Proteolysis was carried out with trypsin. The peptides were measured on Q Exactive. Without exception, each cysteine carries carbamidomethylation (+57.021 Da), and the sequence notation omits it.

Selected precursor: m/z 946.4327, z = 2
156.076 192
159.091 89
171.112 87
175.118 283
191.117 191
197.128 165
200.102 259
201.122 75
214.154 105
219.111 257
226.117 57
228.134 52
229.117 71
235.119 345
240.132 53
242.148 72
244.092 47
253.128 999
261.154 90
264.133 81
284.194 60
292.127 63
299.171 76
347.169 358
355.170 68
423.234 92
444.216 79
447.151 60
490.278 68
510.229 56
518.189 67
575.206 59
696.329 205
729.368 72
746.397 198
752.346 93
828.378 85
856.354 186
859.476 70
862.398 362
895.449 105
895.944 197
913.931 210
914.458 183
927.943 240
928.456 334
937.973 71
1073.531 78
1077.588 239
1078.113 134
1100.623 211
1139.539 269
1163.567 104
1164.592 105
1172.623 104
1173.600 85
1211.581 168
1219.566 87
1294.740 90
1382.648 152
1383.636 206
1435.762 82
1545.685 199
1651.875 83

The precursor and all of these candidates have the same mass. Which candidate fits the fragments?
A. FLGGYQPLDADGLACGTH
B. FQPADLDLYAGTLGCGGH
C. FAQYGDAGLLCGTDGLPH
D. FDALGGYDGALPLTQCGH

Answer: C
Matched b and y ions by option: 1 for A, 2 for B, 11 for C and 1 for D.

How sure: near certain
Annotation: 156.076 is y(1), 191.117 is a(2), 219.111 is b(2), 235.119 is y(2)-H2O, 242.148 is internal AGL, 244.092 is internal GDA, 253.128 is y(2), 284.194 is internal GLL, 347.169 is b(3), 423.234 is y(4), 510.229 is b(4), 696.329 is y(7), 828.378 is y(16)-H2O^2, 856.354 is y(8), 1139.539 is y(11), 1382.648 is y(14), 1545.685 is y(15)